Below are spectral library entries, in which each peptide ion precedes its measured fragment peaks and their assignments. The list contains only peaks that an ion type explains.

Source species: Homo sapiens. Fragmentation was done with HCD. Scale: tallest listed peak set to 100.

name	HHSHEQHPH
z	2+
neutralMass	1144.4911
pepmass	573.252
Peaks
110.072(90.3) (imm(H))
138.066(3.7) (y1-H2O+)
156.077(38.2) (y1+)
225.098(10.1) (internal HS)
235.119(59.0) (y2-H2O+)
247.130(13.4) (a2+)
253.129(100.0) (y2+)
275.125(67.9) (b2+)
344.147(2.5) (b3-H2O+)
354.141(1.7) (internal SHE)
362.157(5.8) (b3+)
372.178(4.7) (y3-H2O+)
377.156(1.0) (internal HEQ-H2O)
390.189(6.6) (y3+)
395.167(4.6) (internal HEQ)
436.194(7.5) (y7++)
438.187(2.5) (b7-H2O++)
447.191(13.2) (b7++)
482.197(5.1) (internal SHEQ)
486.713(2.3) (b8-H2O++)
487.206(2.5) (b8-NH3++)
491.200(2.0) (internal HSHE)
495.718(20.5) (b8++)
499.216(3.5) (b4+)
500.237(2.5) (y4-H2O+)
501.222(1.9) (y4-NH3+)
504.723(53.9) (y8++)
518.247(5.3) (y4+)
532.227(7.6) (internal HEQH)
564.247(18.6) (prec-H2O++)
600.262(1.9) (a5+)
610.248(1.8) (b5-H2O+)
628.260(8.5) (b5+)
728.323(6.2) (a6+)
738.306(6.2) (b6-H2O+)
756.318(29.6) (b6+)
784.351(16.4) (y6+)
853.371(6.0) (y7-H2O+)
865.381(20.9) (a7+)
871.381(61.3) (y7+)
875.366(7.0) (b7-H2O+)
893.376(46.1) (b7+)
990.430(2.2) (b8+)
1008.440(17.2) (y8+)
//
Certainty: 99%

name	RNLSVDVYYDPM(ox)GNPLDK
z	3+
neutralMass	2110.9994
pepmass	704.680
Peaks
129.104(12.5) (y1-H2O+)
130.087(3.3) (y1-NH3+)
136.077(100.0) (imm(Y))
147.114(14.3) (y1+)
185.094(9.0) (internal DP-CO)
213.089(2.3) (internal DP)
228.135(2.1) (internal NL)
244.131(2.7) (y2-H2O+)
245.097(7.1) (internal PM(ox))
251.103(2.2) (internal YD-CO)
262.143(9.4) (y2+)
279.101(8.9) (internal YD)
299.142(7.6) (internal YY-CO)
327.137(2.4) (internal YY)
343.188(3.4) (b6++)
375.228(2.1) (y3+)
392.725(2.7) (b7++)
412.222(11.2) (y8-CH4SO++)
416.164(9.7) (internal PM(ox)GN)
442.162(14.4) (internal YYD)
444.222(95.7) (y8++)
454.271(4.1) (y4-H2O+)
471.268(2.5) (b4+)
472.281(29.0) (y4+)
501.735(4.3) (y9++)
570.339(7.6) (b5+)
643.348(22.5) (y6+)
668.347(3.2) (b6-NH3+)
685.370(91.4) (b6+)
784.439(88.0) (b7+)
790.382(12.1) (y7+)
823.442(32.4) (y8-CH4SO+)
887.435(66.6) (y8+)
919.503(11.1) (a8+)
938.465(9.2) (y9-CH4SO+)
947.503(66.2) (b8+)
1002.460(25.0) (y9+)
1110.570(10.5) (b9+)
1165.543(12.3) (y10+)
1225.602(37.3) (b10+)
//
Certainty: 99%

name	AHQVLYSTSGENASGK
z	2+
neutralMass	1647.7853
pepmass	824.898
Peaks
101.071(3.6) (imm(Q))
110.071(16.7) (imm(H))
129.102(18.3) (y1-H2O+)
136.075(3.2) (imm(Y))
147.112(15.3) (y1+)
181.107(14.9) (a2+)
200.139(3.2) (internal QV-CO)
204.134(8.8) (y2+)
209.103(100.0) (b2+)
228.133(2.9) (internal QV)
244.091(2.6) (internal EN)
266.126(3.3) (internal HQ)
291.164(5.0) (y3+)
319.151(9.1) (b3-H2O+)
337.160(77.1) (b3+)
362.201(9.9) (y4+)
436.230(27.4) (b4+)
476.245(3.8) (y5+)
549.314(15.3) (b5+)
662.302(8.9) (y7+)
712.369(10.4) (b6+)
749.334(5.0) (y8+)
937.414(24.2) (y10+)
1083.460(3.1) (y11-NH3+)
1100.474(21.8) (y11+)
1213.574(18.0) (y12+)
1312.633(13.0) (y13+)
1440.688(5.1) (y14+)
//
Certainty: 99%